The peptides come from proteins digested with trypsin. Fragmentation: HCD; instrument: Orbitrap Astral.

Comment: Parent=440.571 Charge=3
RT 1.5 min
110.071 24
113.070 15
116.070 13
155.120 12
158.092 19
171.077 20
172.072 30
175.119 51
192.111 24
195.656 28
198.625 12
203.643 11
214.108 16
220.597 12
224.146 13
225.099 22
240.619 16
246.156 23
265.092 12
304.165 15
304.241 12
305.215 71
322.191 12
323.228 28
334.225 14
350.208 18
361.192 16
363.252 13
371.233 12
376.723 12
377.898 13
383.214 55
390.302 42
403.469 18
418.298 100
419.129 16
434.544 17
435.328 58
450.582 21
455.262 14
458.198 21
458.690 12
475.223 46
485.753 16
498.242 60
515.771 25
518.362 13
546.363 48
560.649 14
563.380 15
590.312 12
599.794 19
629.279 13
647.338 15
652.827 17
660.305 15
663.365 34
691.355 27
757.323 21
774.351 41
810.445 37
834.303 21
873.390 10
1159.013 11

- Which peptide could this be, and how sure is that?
  [TMTpro]-LQNGQNGER
Est. probability: 0.99

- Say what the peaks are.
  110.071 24 [?]
113.070 15 [?]
116.070 13 [?]
155.120 12 [?]
158.092 19 [y1-17]
171.077 20 [?]
172.072 30 [?]
175.119 51 [y1]
192.111 24 [?]
195.656 28 [?]
198.625 12 [?]
203.643 11 [?]
214.108 16 [?]
220.597 12 [?]
224.146 13 [?]
225.099 22 [?]
240.619 16 [?]
246.156 23 [?]
265.092 12 [?]
304.165 15 [y2]
304.241 12 [?]
305.215 71 [intact tag]
322.191 12 [?]
323.228 28 [?]
334.225 14 [?]
350.208 18 [?]
361.192 16 [?]
363.252 13 [?]
371.233 12 [?]
376.723 12 [?]
377.898 13 [?]
383.214 55 [?]
390.302 42 [a1]
403.469 18 [?]
418.298 100 [b1]
419.129 16 [?]
434.544 17 [?]
435.328 58 [?]
450.582 21 [?]
455.262 14 [?]
458.198 21 [y4-17]
458.690 12 [?]
475.223 46 [y4]
485.753 16 [?]
498.242 60 [?]
515.771 25 [?]
518.362 13 [a2]
546.363 48 [b2]
560.649 14 [?]
563.380 15 [?]
590.312 12 [?]
599.794 19 [?]
629.279 13 [?]
647.338 15 [?]
652.827 17 [?]
660.305 15 [y6]
663.365 34 [?]
691.355 27 [?]
757.323 21 [y7-17]
774.351 41 [y7]
810.445 37 [?]
834.303 21 [?]
873.390 10 [?]
1159.013 11 [?]

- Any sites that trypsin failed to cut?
  Missed sites: 0.